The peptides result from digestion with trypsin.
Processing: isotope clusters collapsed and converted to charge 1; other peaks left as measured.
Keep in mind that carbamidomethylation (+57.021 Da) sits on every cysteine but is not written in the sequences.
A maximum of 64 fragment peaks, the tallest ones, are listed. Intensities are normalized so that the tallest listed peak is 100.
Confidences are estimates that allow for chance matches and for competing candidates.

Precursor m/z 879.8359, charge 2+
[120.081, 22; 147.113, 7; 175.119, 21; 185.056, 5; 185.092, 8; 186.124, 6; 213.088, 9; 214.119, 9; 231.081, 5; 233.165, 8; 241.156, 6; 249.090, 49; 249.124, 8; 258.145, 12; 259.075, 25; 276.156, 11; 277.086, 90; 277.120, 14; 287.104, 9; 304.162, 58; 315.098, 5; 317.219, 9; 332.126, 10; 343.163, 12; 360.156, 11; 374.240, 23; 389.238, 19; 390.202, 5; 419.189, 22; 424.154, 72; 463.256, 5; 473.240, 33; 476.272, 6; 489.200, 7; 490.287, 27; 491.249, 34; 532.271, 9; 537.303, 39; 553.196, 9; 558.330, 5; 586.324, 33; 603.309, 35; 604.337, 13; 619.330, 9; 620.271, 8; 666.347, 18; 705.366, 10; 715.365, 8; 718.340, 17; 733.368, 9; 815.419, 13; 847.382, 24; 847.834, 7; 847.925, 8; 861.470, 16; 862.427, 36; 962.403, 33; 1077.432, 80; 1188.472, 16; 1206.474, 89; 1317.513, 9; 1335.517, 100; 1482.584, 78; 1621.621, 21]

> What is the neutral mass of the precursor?
1757.657 Da, i.e. (m/z − 1.00728) × 2.

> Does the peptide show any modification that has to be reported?
Yes; oxidation on M1.

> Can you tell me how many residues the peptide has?
It has 14 residues.

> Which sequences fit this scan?
M[Oxidation]EFEEDDEDALDER
ID confidence: almost certain, 99%

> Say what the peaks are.
1335.517 (y11), 277.086 (b2), 1206.474 (y10), 1077.432 (y9), 1482.584 (y12), 424.154 (b3), 304.162 (y2), 249.090 (a2), 603.309 (y5), 962.403 (y8), 259.075 (b2-H2O), 847.382 (y7), 120.081 (Imm-F), 419.189 (y3), 175.119 (y1), 718.340 (y6), 1188.472 (y10-H2O), 277.120 (int EF), 360.156 (b3-CH4SO), 532.271 (y4), 1317.513 (y11-H2O), 553.196 (b4), 213.088 (b2-CH4SO), 249.124 (int EF-CO), 489.200 (b4-CH4SO), 847.834 (precursor-CH4SO++)

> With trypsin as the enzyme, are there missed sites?
None were missed.

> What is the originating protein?
Microfibrillar-associated protein 1-like (LOC104211195, A0A1U7V8D4, Nicotiana sylvestris), residues 116 to 129 (not unique: other genes encoding it, 1).

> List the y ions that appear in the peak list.
y1, y2, y3, y4, y5, y6, y7, y8, y9, y10, y11 and y12.

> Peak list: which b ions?
b2, b3 and b4.